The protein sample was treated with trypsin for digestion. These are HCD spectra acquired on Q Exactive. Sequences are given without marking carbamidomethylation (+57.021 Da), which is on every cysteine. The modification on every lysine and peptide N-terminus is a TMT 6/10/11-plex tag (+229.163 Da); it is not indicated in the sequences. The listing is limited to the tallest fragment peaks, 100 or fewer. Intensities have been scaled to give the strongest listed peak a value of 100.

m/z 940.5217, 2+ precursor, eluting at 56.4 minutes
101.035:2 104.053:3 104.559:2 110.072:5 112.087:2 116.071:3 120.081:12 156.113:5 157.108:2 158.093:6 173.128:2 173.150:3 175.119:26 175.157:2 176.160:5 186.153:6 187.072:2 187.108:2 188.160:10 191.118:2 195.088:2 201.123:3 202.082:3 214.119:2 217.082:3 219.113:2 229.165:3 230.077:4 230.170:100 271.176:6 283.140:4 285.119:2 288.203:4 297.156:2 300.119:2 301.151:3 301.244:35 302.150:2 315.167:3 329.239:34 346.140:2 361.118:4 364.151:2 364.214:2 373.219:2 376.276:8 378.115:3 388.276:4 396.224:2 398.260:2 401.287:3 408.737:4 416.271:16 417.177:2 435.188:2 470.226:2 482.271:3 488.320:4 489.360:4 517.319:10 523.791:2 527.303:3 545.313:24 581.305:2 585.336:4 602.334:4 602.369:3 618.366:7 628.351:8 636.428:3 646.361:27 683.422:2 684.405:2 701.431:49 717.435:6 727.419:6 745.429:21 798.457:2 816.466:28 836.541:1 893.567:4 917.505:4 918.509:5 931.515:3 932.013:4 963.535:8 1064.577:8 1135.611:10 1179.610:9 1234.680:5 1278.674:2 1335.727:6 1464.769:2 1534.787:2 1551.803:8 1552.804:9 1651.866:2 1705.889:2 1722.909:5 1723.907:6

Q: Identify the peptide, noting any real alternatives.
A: VSETVAFTDVNSILR
Conf.: 99%
Close rivals: none close

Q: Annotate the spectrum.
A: 175.119 y1+; 288.203 y2+; 401.287 y3+; 488.320 y4+; 701.431 y6+; 408.737 y7++; 917.505 y8+; 1135.611 y10+; 1234.680 y11+; 1335.727 y12+; 1464.769 y13+; 1551.803 y14+; 329.239 b1+; 416.271 b2+; 545.313 b3+; 646.361 b4+; 745.429 b5+; 816.466 b6+; 963.535 b7+; 1064.577 b8+; 1179.610 b9+; 1278.674 b10+; 157.108 y1-H2O+; 158.093 y1-NH3+; 271.176 y2-NH3+; 585.336 y5-NH3+; 683.422 y6-H2O+; 684.405 y6-NH3+; 1534.787 y14-NH3+; 398.260 b2-H2O+; 527.303 b3-H2O+; 628.351 b4-H2O+; 727.419 b5-H2O+; 798.457 b6-H2O+; 301.244 a1+; 388.276 a2+; 517.319 a3+; 618.366 a4+; 717.435 a5+; 931.515 precursor-H2O++; 932.013 precursor-NH3++; 173.128 int(TV-CO); 191.118 int(AF-CO); 201.123 int(TV); 202.082 int(NS); 214.119 int(VN); 217.082 int(SE); 219.113 int(AF); 283.140 int(VNS-H2O); 297.156 int(NSI-H2O); 301.151 int(VNS); 315.167 int(NSI); 346.140 int(FTD-H2O); 364.151 int(FTD); 435.188 int(AFTD); 112.087 imm. R-NH3; 120.081 imm. F; 230.170 cleaved tag; 918.509 y8+ M+1; 1552.804 y14+ M+1

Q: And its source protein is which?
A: Bifunctional glutamate/proline--tRNA ligase (Eprs1, Q8CGC7), residues 42 to 56.

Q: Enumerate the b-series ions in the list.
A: b1, b2, b3, b4, b5, b6, b7, b8, b9 and b10.

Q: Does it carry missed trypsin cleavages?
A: Missed sites: 0.

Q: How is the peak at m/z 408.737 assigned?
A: The peak at m/z 408.737 is assigned to y7++, which represents the last 7 residues (DVNSILR), charge 2+.